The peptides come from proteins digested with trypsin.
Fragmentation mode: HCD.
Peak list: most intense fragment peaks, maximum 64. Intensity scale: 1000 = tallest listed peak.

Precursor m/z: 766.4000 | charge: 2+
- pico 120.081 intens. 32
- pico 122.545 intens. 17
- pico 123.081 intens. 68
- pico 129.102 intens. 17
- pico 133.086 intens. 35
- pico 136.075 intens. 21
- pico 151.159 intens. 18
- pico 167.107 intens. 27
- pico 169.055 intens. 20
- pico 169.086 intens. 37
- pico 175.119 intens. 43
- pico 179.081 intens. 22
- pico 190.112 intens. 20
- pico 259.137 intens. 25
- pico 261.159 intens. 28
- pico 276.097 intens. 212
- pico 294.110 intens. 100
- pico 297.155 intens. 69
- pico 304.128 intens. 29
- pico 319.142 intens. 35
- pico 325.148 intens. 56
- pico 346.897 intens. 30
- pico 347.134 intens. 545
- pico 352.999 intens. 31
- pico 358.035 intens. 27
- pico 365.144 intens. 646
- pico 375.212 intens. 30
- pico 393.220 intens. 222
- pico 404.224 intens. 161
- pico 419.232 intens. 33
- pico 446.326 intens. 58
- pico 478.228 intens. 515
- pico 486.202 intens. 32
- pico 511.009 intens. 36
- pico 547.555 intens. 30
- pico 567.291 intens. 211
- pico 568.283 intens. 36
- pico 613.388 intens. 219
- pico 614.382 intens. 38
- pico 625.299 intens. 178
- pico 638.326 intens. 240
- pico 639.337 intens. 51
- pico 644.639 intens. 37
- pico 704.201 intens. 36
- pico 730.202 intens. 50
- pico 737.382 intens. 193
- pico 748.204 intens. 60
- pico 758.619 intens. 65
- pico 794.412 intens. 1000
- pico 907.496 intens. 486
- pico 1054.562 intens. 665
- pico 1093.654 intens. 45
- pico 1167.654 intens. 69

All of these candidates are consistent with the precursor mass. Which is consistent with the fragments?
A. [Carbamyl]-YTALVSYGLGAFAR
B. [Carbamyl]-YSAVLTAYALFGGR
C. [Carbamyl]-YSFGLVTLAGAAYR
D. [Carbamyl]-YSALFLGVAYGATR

(D)
Matching b and y ions: 2 for A, 4 for B, 2 for C and 13 for D.

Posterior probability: 99%
Ion assignments: 120.081 imm F, 136.075 imm Y, 175.119 y1, 179.081 a1, 259.137 y2-NH3, 261.159 int(LF), 276.097 b2-H2O, 294.110 b2, 347.134 b3-H2O, 365.144 b3, 404.224 y4, 478.228 b4, 567.291 y5, 625.299 b5, 638.326 y6, 737.382 y7, 794.412 y8, 907.496 y9, 1054.562 y10, 1167.654 y11